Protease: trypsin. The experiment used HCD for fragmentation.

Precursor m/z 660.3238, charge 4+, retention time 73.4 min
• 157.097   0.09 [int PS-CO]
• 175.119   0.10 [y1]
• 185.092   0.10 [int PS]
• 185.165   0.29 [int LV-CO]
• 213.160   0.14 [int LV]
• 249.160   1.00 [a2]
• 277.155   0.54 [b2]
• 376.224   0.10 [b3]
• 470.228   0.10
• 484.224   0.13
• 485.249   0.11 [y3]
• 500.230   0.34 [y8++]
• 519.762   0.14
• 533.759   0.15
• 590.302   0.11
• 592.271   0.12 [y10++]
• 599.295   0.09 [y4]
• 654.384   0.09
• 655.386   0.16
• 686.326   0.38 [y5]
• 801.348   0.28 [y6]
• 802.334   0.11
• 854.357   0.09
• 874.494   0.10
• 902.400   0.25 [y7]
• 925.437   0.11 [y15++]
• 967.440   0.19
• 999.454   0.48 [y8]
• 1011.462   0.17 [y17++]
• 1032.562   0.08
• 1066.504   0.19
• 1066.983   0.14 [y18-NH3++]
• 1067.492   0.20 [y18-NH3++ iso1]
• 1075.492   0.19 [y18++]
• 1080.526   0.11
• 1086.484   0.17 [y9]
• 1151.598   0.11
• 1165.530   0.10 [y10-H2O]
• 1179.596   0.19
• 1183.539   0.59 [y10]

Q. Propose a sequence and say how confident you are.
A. YLVIQGDERMHLPSPTDSNFYR
Posterior probability: 99%
Could also be: none